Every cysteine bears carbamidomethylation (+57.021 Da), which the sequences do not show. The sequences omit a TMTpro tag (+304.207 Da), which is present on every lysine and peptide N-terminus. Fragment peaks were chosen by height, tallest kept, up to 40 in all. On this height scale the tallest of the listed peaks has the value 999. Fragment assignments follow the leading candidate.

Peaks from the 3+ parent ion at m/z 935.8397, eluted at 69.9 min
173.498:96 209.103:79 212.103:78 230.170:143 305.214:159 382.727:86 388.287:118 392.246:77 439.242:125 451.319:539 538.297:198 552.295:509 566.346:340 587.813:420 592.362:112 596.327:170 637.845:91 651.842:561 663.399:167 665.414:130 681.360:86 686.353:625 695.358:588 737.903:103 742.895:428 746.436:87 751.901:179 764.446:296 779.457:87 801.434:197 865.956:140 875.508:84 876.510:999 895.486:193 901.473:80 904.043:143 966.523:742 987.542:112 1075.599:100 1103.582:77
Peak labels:
451.319: y1 +K
566.346: y2 +D
665.414: y3 +V
779.457: y4 +N
876.510: y5 +P
1075.599: y7 +AQ
392.246: b1 +S
592.362: b3 +SL
663.399: b4 +A
764.446: b5 +T
895.486: b6 +M
966.523: b7 +A
1103.582: b8 +H
552.295: b8++
587.813: b9++ +A
651.842: b10++ +Q
695.358: b11++ +S
751.901: b12++ +L
801.434: b13++ +V
865.956: b14++ +E
901.473: b15++ +A
987.542: y6-NH3
746.436: b5-H2O
686.353: b11-H2O++
742.895: b12-H2O++
209.103: internal AH
212.103: internal PN
305.214: cleaved tag
Putative peptide: SSLATMAHAQSLVEAQPNVDK (confident, 99%)
Mods: only the fixed ones | Formula: C108[13C]14H203N29[15N]4O39S | Precursor error: -0.5 ppm | Matched intensity: 85% | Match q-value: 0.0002 | Protein match: 2-oxoglutarate dehydrogenase complex component E1 (Ogdh, Q5XI78) | Position in protein: 102-122 | Precursor neutral mass: 2804.497 Da

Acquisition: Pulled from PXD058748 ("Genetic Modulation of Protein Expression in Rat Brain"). The sample was sourced from Rattus norvegicus. Conditions of this sample: material: whole brain. Peptides were produced with trypsin as the protease. Fragmentation by HCD; spectra measured on Orbitrap Fusion.